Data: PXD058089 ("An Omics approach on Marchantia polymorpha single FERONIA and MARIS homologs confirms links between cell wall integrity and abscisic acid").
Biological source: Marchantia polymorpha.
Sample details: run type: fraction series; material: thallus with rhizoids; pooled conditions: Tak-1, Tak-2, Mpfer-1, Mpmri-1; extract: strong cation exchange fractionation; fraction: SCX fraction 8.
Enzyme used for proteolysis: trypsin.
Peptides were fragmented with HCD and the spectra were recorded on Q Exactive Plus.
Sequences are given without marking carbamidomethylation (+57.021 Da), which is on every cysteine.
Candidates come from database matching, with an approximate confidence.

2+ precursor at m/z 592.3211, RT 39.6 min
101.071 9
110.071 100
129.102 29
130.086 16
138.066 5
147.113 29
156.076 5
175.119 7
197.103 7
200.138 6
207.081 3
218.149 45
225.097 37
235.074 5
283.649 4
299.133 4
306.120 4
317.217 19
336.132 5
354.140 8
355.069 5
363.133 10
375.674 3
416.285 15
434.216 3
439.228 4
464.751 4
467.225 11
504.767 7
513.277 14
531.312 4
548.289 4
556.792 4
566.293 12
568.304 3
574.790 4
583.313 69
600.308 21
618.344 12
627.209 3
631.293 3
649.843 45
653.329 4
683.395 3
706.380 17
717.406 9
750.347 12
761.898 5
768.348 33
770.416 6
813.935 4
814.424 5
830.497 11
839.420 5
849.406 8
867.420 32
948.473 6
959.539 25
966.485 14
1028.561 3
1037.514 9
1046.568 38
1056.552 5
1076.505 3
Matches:
- HSELVSDVVAK | 0.99
Mods: none
Molecular formula: C51H86N14O18
Calculated monoisotopic mass: 1182.6245 Da
Explained intensity: 75%
Backbone bonds with an ion: 10 of 10
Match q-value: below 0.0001
Residues the ladder does not order: none
Explained peaks:
- immonium H, 110.07
- y1-H2O, 129.10
- y1-NH3, 130.09
- y1, 147.11
- a2, 197.10
- y2-H2O, 200.14
- y2, 218.15
- b2, 225.10
- b5++, 283.65
- y3, 317.22
- b3-H2O, 336.13
- b3, 354.14
- b7-H2O++, 375.67
- y4, 416.29
- b8++, 434.22
- a4, 439.23
- b4, 467.23
- y5, 531.31
- b5, 566.29
- precursor-H2O++, 583.31
- y6, 618.34
- b6, 653.33
- y7, 717.41
- b7-H2O, 750.35
- b7, 768.35
- y8, 830.50
- a8, 839.42
- b8-H2O, 849.41
- b8, 867.42
- b9-H2O, 948.47
- y9, 959.54
- b9, 966.49
- y10-H2O, 1028.56
- b10, 1037.51
- y10, 1046.57